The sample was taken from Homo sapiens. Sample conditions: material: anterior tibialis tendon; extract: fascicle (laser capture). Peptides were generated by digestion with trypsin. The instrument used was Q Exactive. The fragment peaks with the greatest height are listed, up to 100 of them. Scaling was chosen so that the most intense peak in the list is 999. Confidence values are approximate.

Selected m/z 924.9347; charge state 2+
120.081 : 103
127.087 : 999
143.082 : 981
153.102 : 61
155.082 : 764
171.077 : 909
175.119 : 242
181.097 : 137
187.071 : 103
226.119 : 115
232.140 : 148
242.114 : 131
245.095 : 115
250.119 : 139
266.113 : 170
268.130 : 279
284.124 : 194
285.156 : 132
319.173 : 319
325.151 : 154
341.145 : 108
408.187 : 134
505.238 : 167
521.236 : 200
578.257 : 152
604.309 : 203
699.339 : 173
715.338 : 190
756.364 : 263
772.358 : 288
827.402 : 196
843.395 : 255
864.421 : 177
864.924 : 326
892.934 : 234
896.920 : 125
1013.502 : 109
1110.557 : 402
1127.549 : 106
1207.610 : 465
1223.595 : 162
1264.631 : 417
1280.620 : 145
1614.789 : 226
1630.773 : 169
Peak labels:
  175.119 y1 +R
  232.140 y2 +G
  319.173 y3 +S
  505.238 y5 +GE
  715.338 y7 +PP(ox)
  772.358 y8 +G
  843.395 y9 +A
  1013.502 y11 +GL
  1110.557 y12 +P
  1207.610 y13 +P
  604.309 y13^2
  1264.631 y14 +G
  171.077 b2 +GP(ox)
  284.124 b3 +P(ox)
  341.145 b4 +G
  1614.789 y18-64
  266.113 b3-18
  521.236 b6-64
  578.257 b7-64
  1280.620 b15-64
  143.082 a2
  892.934 prec-64^2
  127.087 int(GP-28)
  155.082 int(GP)
  187.071 int(GE)
  226.119 int(AGP)
  245.095 int(PM(ox))
  268.130 int(P(ox)GP)
  325.151 int(GPP(ox)G)
Peptide call: GP(ox)P(ox)GPM(ox)GPPGLAGPP(ox)GESGR
Certainty: 30%
Other candidates: GP(ox)P(ox)GP(ox)MGPPGLAGPP(ox)GESGR (confidence 20%); GPP(ox)GP(ox)M(ox)GPPGLAGPP(ox)GESGR (confidence 15%)
Observed mass: 1847.855 Da